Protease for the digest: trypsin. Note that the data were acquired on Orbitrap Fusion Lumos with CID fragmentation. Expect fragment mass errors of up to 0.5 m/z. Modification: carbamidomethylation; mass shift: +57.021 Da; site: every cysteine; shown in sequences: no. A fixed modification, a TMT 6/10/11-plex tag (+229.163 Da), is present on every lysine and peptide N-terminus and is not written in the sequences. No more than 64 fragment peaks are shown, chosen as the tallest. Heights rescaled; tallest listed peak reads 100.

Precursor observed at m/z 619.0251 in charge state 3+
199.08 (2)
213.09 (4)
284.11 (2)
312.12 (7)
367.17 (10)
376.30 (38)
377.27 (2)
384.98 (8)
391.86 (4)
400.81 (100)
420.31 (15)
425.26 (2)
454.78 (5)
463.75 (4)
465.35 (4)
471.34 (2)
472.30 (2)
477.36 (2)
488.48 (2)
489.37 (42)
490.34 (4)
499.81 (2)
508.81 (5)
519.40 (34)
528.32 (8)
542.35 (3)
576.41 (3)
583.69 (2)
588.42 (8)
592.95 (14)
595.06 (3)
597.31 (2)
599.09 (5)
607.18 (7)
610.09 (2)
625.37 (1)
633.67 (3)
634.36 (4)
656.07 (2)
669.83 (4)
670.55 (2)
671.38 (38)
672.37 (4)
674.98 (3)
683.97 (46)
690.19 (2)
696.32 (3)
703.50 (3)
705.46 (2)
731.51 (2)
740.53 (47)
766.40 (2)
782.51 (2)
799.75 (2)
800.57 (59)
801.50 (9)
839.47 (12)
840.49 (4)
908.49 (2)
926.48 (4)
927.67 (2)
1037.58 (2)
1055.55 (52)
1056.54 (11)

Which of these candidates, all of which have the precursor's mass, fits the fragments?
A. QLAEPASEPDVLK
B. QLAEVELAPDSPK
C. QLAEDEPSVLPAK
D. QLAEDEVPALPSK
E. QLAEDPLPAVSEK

A, peptide QLAEPASEPDVLK.

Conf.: very high, 99%
Peak labels: y1 +K = 376.30 | y2 +L = 489.37 | y3 +V = 588.42 | y4 +D = 703.50 | y5 +P = 800.57 | y5 2+ = 400.81 | y6 2+ +E = 465.35 | y7 2+ +S = 508.81 | y9 2+ +PA = 592.95 | b3 +QLA = 542.35 | b4 +E = 671.38 | b5 2+ +P = 384.98 | b6 +A = 839.47 | b6 2+ = 420.31 | b7 +S = 926.48 | b7 2+ = 463.75 | b8 +E = 1055.55 | b8 2+ = 528.32 | b10 2+ +PD = 634.36 | b11 2+ +V = 683.97 | b12 2+ +L = 740.53 | b7-H2O 2+ = 454.78 | b8-H2O 2+ = 519.40 | b11-H2O 2+ = 674.98 | b12-H2O 2+ = 731.51 | y1 13C = 377.27 | y2 13C = 490.34 | b4 13C = 672.37 | y5 13C = 801.50 | b6 13C = 840.49 | b7 13C = 927.67 | b8 13C = 1056.54